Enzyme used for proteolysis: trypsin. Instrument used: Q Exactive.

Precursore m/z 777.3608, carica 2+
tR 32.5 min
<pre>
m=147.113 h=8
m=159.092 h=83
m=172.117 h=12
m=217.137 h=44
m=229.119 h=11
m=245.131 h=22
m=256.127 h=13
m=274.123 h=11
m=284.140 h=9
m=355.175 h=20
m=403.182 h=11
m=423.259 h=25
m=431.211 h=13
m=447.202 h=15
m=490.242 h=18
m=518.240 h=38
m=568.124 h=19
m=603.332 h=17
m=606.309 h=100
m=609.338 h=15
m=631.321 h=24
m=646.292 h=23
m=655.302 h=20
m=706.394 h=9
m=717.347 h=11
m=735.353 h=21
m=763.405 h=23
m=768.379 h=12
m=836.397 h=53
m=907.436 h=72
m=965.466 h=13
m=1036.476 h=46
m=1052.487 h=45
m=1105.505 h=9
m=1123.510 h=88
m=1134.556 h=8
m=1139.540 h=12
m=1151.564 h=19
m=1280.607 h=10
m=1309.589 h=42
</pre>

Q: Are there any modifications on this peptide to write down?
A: No reportable modification.

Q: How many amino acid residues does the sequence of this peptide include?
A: Peptide length = 14 residues.

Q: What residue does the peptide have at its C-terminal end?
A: Lysine [K].

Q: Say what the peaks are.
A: 147.113: y1, 606.309: y6, 735.353: y7, 836.397: y8, 907.436: y9, 1036.476: y10, 1123.510: y11, 1309.589: y12, 655.302: y12++, 245.131: b2, 431.211: b3, 518.240: b4, 717.347: y7-H2O, 1105.505: y11-H2O, 646.292: y12-H2O++, 217.137: a2, 159.092: imm(W)

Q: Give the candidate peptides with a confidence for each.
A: MLWSEATEPSTSSK
Estimated confidence: 0.99